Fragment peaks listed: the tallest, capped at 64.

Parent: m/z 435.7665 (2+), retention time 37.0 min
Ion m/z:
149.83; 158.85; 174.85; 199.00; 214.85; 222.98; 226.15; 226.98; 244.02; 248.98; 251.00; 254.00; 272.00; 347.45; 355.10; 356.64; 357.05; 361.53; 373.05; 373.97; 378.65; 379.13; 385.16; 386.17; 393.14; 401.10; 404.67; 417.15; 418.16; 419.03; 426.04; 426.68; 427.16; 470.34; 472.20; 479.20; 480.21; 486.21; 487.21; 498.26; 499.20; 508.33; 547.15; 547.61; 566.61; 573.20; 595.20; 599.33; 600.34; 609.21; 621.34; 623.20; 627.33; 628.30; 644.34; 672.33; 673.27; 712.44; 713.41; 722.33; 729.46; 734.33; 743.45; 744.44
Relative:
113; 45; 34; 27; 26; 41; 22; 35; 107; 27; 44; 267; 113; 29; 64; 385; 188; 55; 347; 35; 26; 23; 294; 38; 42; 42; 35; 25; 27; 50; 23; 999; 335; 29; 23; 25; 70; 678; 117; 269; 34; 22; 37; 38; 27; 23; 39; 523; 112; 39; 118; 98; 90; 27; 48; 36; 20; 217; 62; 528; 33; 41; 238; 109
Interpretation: GTILIEPK
Estimated confidence: 99%
Competing matches: none found
PTMs: none
Molecular formula: C40H71N9O12
Theoretical neutral mass: 869.5222 Da
Mass error: -4.3 ppm
Share of listed intensity explained: 63%
Order not fixed by the main ion series: G1-T2, P7-K8
Assignments: y(2)+ or a(3)+ = 244.02 | b(3)-H2O+ = 254.00 | b(3)+ = 272.00 | y(3)-H2O+ = 355.10 | y(6)++ = 356.64 | y(3)+ = 373.05 | y(3)+ M+1 = 373.97 | b(4)+ = 385.16 | b(4)+ M+1 = 386.17 | precursor-H2O++ = 426.68 | b(5)-H2O+ = 480.21 | y(4)+ = 486.21 | y(4)+ M+1 = 487.21 | b(5)+ = 498.26 | b(5)+ M+1 = 499.20 | y(5)+ = 599.33 | y(5)+ M+1 = 600.34 | b(6)-H2O+ = 609.21 | b(6)+ = 627.33 | b(6)+ M+1 = 628.30 | y(6)+ = 712.44 | y(6)+ M+1 = 713.41

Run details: Taxon: Rhizobium cf. leguminosarum. Recorded for this sample: material: whole cell lysate; treatment: sulfoquinovose. The digest was prepared with trypsin. Data were collected with CID fragmentation on LTQ Orbitrap Elite. Fragment masses are of low resolution, good to about 0.5 m/z.